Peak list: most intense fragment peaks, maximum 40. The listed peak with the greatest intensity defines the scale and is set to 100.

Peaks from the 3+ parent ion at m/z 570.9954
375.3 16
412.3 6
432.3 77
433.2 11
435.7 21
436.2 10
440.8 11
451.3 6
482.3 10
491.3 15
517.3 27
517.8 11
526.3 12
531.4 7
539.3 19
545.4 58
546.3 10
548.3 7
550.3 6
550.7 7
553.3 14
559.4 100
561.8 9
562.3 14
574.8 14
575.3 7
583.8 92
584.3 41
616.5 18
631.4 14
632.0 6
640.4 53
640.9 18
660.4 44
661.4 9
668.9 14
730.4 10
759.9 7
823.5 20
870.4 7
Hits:
1) [+304.2071]-LLEYGTNAIGSIR, 0.99
Mass error: +0.4 ppm; Explained intensity: 64%; Bonds covered: 8 of 12; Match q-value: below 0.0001; Organism: Streptomyces formicae; Precursor neutral mass: 1709.964 Da; Residues whose order the peaks leave open: L1-L2, G5-T6, S11-R13
Matched peaks: 375.3 y3, 412.3 b4(2+), 432.3 y4, 433.2 y4 M+1, 482.3 b6-H2O(2+), 491.3 b6(2+), 526.3 y10(2+), 531.4 b2, 539.3 b7-H2O(2+), 545.4 y5, 546.3 y5 M+1, 548.3 b7(2+), 574.8 b8-H2O(2+), 583.8 b8(2+), 616.5 y6, 631.4 b9-H2O(2+), 640.4 b9(2+), 660.4 b3, 661.4 b3 M+1, 668.9 b10(2+), 730.4 y7, 759.9 b12-H2O(2+), 823.5 b4, 870.4 y9-H2O

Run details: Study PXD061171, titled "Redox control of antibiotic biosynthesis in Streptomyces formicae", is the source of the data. The analysed material came from Streptomyces formicae. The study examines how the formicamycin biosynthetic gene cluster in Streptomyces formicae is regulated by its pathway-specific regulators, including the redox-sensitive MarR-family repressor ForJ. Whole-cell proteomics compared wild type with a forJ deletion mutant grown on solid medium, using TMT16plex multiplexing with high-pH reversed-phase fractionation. The sample: material: whole-cell biomass; medium: SFM agar; time: 5 days growth. Enzymatic digestion was performed using trypsin. Tandem mass spectra were obtained on Orbitrap Eclipse by means of CID fragmentation. MS2 resolution: low (0.5 m/z tolerance).